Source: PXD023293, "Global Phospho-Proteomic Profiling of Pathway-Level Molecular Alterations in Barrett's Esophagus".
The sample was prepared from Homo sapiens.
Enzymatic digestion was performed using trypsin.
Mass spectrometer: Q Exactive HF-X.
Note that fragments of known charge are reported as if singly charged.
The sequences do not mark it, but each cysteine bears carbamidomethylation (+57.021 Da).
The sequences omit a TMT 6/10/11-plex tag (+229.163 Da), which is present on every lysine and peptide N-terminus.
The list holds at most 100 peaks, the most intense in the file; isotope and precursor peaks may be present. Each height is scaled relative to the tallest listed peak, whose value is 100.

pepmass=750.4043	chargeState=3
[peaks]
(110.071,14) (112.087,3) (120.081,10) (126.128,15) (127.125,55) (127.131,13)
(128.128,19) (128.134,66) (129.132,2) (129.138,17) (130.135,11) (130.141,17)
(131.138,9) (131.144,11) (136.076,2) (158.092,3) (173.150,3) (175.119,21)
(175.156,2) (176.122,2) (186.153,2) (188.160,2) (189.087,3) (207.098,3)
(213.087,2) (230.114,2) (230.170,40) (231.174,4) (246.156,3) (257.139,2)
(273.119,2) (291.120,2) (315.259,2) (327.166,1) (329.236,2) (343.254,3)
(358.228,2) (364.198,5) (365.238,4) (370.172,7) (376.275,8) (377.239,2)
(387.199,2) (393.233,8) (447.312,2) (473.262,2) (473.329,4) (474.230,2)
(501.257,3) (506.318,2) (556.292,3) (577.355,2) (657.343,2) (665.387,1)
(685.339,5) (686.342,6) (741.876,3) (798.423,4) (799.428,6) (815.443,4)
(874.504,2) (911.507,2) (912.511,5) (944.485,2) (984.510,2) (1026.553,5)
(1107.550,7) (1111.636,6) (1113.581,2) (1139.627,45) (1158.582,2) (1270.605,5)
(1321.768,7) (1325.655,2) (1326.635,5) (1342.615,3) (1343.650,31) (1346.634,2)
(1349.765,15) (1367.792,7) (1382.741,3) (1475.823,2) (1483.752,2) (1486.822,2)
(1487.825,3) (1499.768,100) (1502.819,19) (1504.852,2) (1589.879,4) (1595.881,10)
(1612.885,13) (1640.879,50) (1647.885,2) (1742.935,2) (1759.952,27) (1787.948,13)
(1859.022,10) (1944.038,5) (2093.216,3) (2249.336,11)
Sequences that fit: none found
Observed mass: 2248.191 Da